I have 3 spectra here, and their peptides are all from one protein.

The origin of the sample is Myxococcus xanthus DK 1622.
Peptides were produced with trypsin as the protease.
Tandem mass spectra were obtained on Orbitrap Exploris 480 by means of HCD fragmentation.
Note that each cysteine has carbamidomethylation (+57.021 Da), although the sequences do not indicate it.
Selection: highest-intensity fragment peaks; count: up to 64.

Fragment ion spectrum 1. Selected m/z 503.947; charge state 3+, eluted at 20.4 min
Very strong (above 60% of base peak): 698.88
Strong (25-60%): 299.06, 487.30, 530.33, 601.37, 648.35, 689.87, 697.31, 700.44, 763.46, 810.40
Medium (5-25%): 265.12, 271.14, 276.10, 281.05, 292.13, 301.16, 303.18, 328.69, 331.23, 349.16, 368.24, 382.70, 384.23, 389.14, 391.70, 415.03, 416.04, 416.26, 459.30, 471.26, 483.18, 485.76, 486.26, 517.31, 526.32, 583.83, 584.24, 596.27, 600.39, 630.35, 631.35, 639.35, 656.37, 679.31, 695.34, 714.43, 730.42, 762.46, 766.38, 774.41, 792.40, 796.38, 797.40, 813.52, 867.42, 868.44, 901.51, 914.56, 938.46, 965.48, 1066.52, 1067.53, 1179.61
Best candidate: LTEDHTLVAAQLKA
Reliability: 99%
Peak annotations:
271.14  int. AAQ
331.23  y3
349.16  b6(2+)
384.23  int. AAQL
459.30  y4
517.31  y10-H2O(2+)
526.32  y10(2+)
530.33  y5
583.83  y11(2+)
596.27  b5
601.37  y6
639.35  y12-H2O(2+)
648.35  y12(2+)
679.31  b6-H2O
689.87  y13-H2O(2+)
697.31  b6
698.88  y13(2+)
700.44  y7
792.40  b7-H2O
810.40  b7
813.52  y8
914.56  y9
1179.61  b11

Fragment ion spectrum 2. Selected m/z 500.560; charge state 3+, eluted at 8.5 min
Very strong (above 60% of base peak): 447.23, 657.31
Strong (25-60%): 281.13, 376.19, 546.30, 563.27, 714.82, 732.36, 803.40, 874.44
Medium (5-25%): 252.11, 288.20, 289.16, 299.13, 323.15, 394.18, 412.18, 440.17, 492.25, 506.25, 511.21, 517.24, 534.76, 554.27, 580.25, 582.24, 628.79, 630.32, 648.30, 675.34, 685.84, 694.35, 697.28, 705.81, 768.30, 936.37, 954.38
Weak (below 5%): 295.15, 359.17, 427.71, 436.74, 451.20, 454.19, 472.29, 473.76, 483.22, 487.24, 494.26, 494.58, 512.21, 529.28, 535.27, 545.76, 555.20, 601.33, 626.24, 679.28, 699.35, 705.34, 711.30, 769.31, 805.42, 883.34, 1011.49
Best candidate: ADGMGGHAAGEVASNR
Reliability: 99%
Peak annotations:
252.11  int. GGH
289.16  y2
323.15  int. GGHA
359.17  y3-NH3
376.19  y3
447.23  y4
506.25  y10(2+)
529.28  y5-NH3
534.76  y11(2+)
546.30  y5
554.27  y12-H2O(2+)
563.27  y12(2+)
626.24  b7
628.79  y13(2+)
648.30  y14-H2O(2+)
657.31  y14(2+)
675.34  y6
697.28  b8
705.81  y15-H2O(2+)
714.82  y15(2+)
732.36  y7
803.40  y8
874.44  y9
936.37  b11-H2O
954.38  b11
1011.49  y10

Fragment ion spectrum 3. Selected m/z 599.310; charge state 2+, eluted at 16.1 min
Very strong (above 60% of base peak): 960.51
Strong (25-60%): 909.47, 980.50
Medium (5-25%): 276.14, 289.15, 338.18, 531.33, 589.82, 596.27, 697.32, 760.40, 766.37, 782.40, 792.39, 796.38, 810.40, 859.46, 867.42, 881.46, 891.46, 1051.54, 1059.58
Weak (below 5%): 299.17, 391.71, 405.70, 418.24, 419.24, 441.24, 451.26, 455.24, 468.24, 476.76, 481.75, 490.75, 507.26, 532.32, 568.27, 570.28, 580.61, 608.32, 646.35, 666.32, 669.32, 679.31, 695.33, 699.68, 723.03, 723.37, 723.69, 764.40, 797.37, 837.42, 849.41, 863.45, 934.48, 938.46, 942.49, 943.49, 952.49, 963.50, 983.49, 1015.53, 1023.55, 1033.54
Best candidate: LTEDHTLVAAQ
Reliability: 99%
Peak annotations:
289.15  y3
405.70  b7(2+)
455.24  b8(2+)
481.75  b9-H2O(2+)
490.75  b9(2+)
568.27  a5
596.27  b5
669.32  a6
679.31  b6-H2O
697.32  b6
782.40  a7
792.39  b7-H2O
810.40  b7
891.46  b8-H2O
909.47  b8
980.50  b9
1023.55  a10
1033.54  b10-H2O
1051.54  b10

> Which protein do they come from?
Protein phosphatase/cyclic nucleotide-binding domain protein (MXAN_4398, Q1D452).

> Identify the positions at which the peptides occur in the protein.
ADGMGGHAAGEVASNR (36-51), LTEDHTLVAAQ (145-155), LTEDHTLVAAQLKA (145-158).

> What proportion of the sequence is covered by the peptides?
30/424 residues (7%).